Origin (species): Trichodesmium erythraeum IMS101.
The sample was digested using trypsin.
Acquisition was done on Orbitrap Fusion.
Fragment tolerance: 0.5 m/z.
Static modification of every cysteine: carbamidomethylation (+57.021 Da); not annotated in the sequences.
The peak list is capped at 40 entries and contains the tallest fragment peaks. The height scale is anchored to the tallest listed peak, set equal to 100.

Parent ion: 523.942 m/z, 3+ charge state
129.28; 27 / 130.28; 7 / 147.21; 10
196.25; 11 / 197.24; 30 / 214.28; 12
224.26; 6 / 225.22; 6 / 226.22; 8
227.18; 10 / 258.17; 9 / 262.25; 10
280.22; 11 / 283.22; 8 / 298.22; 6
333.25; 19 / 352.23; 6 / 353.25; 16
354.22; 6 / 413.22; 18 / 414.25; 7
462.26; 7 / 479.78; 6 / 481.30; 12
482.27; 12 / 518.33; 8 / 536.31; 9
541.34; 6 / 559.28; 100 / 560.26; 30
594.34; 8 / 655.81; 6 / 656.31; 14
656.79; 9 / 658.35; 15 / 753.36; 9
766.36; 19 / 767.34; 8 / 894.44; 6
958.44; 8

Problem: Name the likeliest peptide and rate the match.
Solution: QIQELGDKVPEADK
Match confidence: 99%
Not ruled out: none

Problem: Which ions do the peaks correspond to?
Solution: 147.21 -> y1; 262.25 -> y2; 333.25 -> y3; 462.26 -> y4; 559.28 -> y5; 280.22 -> y5++; 658.35 -> y6; 958.44 -> y9; 479.78 -> y9++; 536.31 -> y10++; 541.34 -> y5-H2O; 655.81 -> y12-H2O++; 224.26 -> b2-H2O; 225.22 -> b2-NH3; 352.23 -> b3-H2O; 353.25 -> b3-NH3; 481.30 -> b4-H2O; 482.27 -> b4-NH3; 594.34 -> b5-H2O; 766.36 -> b7-H2O; 894.44 -> b8-H2O; 214.28 -> a2; 518.33 -> precursor-H2O+++; 560.26 -> y5 isotope; 767.34 -> b7-H2O isotope

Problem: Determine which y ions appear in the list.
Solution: y1, y2, y3, y4, y5, y6, y9 and y10.

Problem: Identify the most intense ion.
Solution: The peak at m/z 559.28 is y5: the last 5 residues (PEADK), charge 1+.